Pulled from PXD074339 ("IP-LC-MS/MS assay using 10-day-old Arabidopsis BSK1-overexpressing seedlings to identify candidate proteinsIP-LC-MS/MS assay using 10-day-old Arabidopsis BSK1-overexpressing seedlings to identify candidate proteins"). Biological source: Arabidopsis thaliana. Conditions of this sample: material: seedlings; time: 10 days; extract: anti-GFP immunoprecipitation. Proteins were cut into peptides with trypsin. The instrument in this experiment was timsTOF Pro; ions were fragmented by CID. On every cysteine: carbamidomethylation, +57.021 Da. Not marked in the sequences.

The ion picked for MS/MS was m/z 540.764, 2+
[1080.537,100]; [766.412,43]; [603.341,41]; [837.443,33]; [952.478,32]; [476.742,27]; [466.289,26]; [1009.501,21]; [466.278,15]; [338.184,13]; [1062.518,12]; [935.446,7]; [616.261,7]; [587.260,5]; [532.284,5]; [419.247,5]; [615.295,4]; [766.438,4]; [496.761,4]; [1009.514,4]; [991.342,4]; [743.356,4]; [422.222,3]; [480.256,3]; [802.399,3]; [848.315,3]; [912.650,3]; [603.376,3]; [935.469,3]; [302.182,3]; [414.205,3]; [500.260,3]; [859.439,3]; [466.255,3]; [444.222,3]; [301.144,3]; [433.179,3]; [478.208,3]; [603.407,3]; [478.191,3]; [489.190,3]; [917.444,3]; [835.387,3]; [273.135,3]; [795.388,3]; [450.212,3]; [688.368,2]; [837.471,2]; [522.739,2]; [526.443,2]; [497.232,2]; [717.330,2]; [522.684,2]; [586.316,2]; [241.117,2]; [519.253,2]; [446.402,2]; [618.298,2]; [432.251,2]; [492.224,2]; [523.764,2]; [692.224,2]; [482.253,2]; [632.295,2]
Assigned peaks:
m/z 338.184: y2
m/z 466.278: y3
m/z 603.341: y4
m/z 766.412: y5
m/z 837.443: y6
m/z 952.478: y7
m/z 476.742: y7 2+
m/z 1009.501: y8
m/z 478.191: b5
m/z 743.356: b7
m/z 586.316: y4-NH3
m/z 935.446: y7-NH3
m/z 1080.537: prec
Peptide call: AGN[+0.9840]AYHKYR [almost certain]
PTMs: deamidation on N3
Formula: C48H69N15O14
Cleavages seen: 7 of 8
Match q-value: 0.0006
Measured neutral mass: 1079.513 Da